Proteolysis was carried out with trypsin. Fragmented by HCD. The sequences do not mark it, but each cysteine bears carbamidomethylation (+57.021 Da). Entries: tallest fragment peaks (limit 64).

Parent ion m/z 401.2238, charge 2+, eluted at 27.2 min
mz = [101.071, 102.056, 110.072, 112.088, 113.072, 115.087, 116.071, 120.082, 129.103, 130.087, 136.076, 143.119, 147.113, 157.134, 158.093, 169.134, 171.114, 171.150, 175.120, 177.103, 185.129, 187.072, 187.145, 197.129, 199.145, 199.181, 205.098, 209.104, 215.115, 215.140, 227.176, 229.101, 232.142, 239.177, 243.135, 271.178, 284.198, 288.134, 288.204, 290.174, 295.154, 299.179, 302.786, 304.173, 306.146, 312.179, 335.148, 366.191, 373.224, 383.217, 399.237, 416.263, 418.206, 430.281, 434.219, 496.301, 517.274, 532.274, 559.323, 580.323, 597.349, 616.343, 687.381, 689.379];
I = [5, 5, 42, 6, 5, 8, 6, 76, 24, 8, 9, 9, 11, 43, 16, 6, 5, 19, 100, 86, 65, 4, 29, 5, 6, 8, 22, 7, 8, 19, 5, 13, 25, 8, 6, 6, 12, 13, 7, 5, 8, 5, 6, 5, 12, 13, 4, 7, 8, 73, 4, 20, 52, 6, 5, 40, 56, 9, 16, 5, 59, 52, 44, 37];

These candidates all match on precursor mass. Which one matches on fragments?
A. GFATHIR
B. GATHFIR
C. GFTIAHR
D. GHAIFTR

It's C: GFTIAHR. The counts of b and y ions that match are 5 for A, 2 for B, 8 for C and 1 for D.

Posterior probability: 98%
Ion assignments:
110.07	H immonium
112.09	R-NH3 immonium
120.08	F immonium
157.13	int IA-CO
158.09	y1-NH3
175.12	y1
177.10	a2
185.13	int IA
187.15	int TI-CO
197.13	int TI-H2O
205.10	b2
209.10	int AH
215.14	int TI
288.13	b3-H2O
290.17	y5-H2O(2+)
295.15	y2-NH3
299.18	y5(2+)
306.15	b3
312.18	y2
366.19	y3-NH3
383.22	y3
496.30	y4
580.32	y5-NH3
597.35	y5